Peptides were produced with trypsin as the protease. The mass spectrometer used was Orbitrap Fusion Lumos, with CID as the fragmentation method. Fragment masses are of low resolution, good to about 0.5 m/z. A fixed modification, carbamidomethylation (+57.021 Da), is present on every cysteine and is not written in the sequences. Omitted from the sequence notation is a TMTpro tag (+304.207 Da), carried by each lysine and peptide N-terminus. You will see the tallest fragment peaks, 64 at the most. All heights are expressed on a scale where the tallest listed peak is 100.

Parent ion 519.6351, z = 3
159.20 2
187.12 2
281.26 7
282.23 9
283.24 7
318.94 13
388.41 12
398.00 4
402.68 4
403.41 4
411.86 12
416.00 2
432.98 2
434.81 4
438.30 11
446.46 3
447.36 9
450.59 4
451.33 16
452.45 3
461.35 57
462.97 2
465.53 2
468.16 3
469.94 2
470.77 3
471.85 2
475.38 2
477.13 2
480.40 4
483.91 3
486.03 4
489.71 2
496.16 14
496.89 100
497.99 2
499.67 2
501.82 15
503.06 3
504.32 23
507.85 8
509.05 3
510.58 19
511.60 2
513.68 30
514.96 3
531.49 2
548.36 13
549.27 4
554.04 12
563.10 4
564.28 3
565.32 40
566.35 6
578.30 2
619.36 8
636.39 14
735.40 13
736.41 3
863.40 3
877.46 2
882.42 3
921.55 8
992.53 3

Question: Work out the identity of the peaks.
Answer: 159.20 [Imm-W] | 318.94 [y3²⁺] | 411.86 [y4²⁺] | 451.33 [y1] | 452.45 [y1 13C] | 461.35 [b4²⁺] | 496.89 [b5²⁺] | 513.68 [prec-H2O³⁺] | 548.36 [y2-NH3] | 554.04 [b6²⁺] | 565.32 [y2] | 566.35 [y2 13C] | 619.36 [y3-NH3] | 636.39 [y3] | 735.40 [b3] | 736.41 [b3 13C] | 921.55 [b4] | 992.53 [b5]

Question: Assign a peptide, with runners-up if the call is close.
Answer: MIWWANK
Estimated probability: 99%

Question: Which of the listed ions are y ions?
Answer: y1, y2, y3 and y4.

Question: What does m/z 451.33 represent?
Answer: The ion observed at m/z 451.33 is y1. It represents the last residue (K), charge 1+.

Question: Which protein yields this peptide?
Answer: Stalled ribosome sensor GCN1 (GCN1, Q92616), residues 2573 to 2579.

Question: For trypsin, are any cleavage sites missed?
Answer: No, none.